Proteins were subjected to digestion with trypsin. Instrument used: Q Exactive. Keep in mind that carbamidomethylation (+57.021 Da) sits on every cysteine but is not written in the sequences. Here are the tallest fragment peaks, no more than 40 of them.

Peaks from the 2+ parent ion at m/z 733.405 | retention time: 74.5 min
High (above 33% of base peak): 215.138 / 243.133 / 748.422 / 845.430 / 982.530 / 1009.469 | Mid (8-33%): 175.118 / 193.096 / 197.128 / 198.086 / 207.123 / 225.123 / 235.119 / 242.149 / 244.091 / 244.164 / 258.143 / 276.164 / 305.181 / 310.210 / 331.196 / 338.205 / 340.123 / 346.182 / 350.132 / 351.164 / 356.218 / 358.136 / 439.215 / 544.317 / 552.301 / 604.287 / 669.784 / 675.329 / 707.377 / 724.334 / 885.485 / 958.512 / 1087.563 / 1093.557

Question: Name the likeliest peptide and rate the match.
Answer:
1) ELLQPHPVLYEK [secure, 99%]

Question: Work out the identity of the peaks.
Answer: 439.22 y3+, 552.30 y4+, 748.42 y6+, 885.49 y7+, 982.53 y8+, 243.13 b2+, 356.22 b3+, 258.14 y2-H2O+, 1093.56 y9-NH3+, 225.12 b2-H2O+, 338.21 b3-H2O+, 215.14 a2+, 197.13 int(PV), 207.12 int(PH-CO), 235.12 int(PH), 242.15 int(LQ), 310.21 int(PVL)

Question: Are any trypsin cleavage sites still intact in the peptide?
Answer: None present.

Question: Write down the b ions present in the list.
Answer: b2 and b3.